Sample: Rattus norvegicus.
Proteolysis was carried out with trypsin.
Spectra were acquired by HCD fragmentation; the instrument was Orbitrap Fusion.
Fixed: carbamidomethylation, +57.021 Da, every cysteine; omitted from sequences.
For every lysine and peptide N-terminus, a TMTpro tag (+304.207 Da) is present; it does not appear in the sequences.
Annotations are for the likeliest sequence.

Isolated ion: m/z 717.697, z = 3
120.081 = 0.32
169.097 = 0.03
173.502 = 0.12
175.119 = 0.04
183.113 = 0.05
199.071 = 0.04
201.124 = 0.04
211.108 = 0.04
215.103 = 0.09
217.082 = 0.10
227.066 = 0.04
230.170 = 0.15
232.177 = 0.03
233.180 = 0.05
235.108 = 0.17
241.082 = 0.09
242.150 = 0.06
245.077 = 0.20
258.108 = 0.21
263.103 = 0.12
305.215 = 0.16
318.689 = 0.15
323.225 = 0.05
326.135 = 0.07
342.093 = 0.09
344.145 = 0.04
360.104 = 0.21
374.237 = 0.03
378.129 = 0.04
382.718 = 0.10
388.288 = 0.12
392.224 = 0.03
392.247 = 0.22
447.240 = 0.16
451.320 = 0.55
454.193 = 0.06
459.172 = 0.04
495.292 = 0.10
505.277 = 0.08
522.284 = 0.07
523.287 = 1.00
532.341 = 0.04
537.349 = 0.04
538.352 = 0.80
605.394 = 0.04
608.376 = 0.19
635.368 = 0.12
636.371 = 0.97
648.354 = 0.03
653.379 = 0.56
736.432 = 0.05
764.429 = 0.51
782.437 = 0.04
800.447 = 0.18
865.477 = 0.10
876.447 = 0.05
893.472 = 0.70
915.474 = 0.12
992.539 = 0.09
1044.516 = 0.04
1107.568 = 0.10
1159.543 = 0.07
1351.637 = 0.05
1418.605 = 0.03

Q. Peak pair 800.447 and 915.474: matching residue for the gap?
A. A difference of 115.027 is observed; it matches aspartate (D), residue mass 115.027.

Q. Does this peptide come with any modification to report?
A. No modifications to list.

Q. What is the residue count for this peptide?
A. 13 residues in total.

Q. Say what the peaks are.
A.
| m/z | ion |
|---|---|
| 120.081 | F immonium |
| 215.103 | internal VD |
| 217.082 | internal DE-CO |
| 227.066 | internal DE-H2O |
| 235.108 | internal DF-CO |
| 242.150 | internal IQ |
| 245.077 | internal DE |
| 258.108 | internal QE |
| 263.103 | internal DF |
| 305.215 | tag ion |
| 326.135 | internal EVD-H2O |
| 342.093 | internal DED-H2O |
| 344.145 | internal EVD |
| 360.104 | internal DED |
| 378.129 | internal DFD |
| 392.247 | b1 |
| 451.320 | y1 |
| 459.172 | internal VDED |
| 495.292 | a2 |
| 505.277 | b2-H2O |
| 523.287 | b2 |
| 538.352 | y2 |
| 608.376 | a3 |
| 635.368 | y3-H2O |
| 636.371 | b3 |
| 653.379 | y3 |
| 736.432 | a4 |
| 764.429 | b4 |
| 782.437 | y4-H2O |
| 800.447 | y4 |
| 865.477 | a5 |
| 876.447 | b5-NH3 |
| 893.472 | b5 |
| 915.474 | y5 |
| 992.539 | b6 |
| 1044.516 | y6 |
| 1107.568 | b7 |
| 1159.543 | y7 |
| 1351.637 | b9 |

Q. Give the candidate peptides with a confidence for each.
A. SMIQEVDEDFDSK, probability 0.99

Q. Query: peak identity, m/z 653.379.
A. m/z 653.379 is due to y3, that is, the last 3 residues (DSK), charge 1+.

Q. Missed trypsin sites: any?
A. No missed cleavages.

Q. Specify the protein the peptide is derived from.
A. EF-hand domain-containing protein D2 (Efhd2, Q4FZY0), residues 134 to 146.